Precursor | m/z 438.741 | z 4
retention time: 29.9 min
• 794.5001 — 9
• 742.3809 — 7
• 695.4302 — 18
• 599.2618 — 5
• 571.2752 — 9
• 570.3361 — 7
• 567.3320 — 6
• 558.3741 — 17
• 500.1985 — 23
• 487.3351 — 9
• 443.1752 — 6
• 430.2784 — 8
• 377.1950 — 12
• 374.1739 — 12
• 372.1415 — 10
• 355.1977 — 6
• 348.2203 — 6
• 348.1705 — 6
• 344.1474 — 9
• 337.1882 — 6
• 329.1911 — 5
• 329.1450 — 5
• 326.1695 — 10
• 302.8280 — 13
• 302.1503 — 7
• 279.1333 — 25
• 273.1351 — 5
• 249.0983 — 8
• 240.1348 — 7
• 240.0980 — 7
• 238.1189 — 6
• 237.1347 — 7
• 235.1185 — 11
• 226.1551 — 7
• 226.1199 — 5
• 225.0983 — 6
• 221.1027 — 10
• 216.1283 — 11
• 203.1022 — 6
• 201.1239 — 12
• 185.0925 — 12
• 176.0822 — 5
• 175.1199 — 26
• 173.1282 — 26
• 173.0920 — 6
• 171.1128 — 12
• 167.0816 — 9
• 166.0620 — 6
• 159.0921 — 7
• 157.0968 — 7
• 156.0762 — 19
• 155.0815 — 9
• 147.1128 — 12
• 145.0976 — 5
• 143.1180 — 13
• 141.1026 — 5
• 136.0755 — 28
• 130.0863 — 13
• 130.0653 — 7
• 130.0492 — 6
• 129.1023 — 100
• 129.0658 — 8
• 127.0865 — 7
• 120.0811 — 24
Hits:
- VATTEQAQEVHAAIRK 0.90
Modified residues: none | Molecular formula: C74H126N24O25 | Theoretical neutral mass: 1750.9326 Da | Share of listed intensity explained: 29% | Backbone bonds with an ion: 6 of 15 | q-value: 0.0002 | Order taken from the database: V1-A2, T3-E9, A13-R15
Labelled peaks:
• 794.5001 — 9 y7
• 742.3809 — 7 ?
• 695.4302 — 18 y6
• 599.2618 — 5 ?
• 571.2752 — 9 ?
• 570.3361 — 7 ?
• 567.3320 — 6 ?
• 558.3741 — 17 y5
• 500.1985 — 23 ?
• 487.3351 — 9 y4
• 443.1752 — 6 ?
• 430.2784 — 8 ?
• 377.1950 — 12 ?
• 374.1739 — 12 ?
• 372.1415 — 10 ?
• 355.1977 — 6 b4-H2O
• 348.2203 — 6 y6 2+
• 348.1705 — 6 ?
• 344.1474 — 9 ?
• 337.1882 — 6 ?
• 329.1911 — 5 ?
• 329.1450 — 5 ?
• 326.1695 — 10 ?
• 302.8280 — 13 ?
• 302.1503 — 7 ?
• 279.1333 — 25 ?
• 273.1351 — 5 ?
• 249.0983 — 8 ?
• 240.1348 — 7 ?
• 240.0980 — 7 ?
• 238.1189 — 6 ?
• 237.1347 — 7 ?
• 235.1185 — 11 ?
• 226.1551 — 7 ?
• 226.1199 — 5 ?
• 225.0983 — 6 ?
• 221.1027 — 10 ?
• 216.1283 — 11 ?
• 203.1022 — 6 ?
• 201.1239 — 12 ?
• 185.0925 — 12 ?
• 176.0822 — 5 ?
• 175.1199 — 26 ?
• 173.1282 — 26 ?
• 173.0920 — 6 ?
• 171.1128 — 12 b2
• 167.0816 — 9 ?
• 166.0620 — 6 ?
• 159.0921 — 7 ?
• 157.0968 — 7 ?
• 156.0762 — 19 ?
• 155.0815 — 9 ?
• 147.1128 — 12 y1
• 145.0976 — 5 ?
• 143.1180 — 13 a2
• 141.1026 — 5 ?
• 136.0755 — 28 ?
• 130.0863 — 13 y1-NH3
• 130.0653 — 7 ?
• 130.0492 — 6 ?
• 129.1023 — 100 y1-H2O
• 129.0658 — 8 ?
• 127.0865 — 7 ?
• 120.0811 — 24 ?

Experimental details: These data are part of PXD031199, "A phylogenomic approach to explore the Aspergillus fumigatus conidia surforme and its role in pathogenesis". Sample details: material: conidial surface peptides (trypsin shaving); medium: potato dextrose agar. The proteins were cleaved with trypsin. Acquired on Q Exactive HF.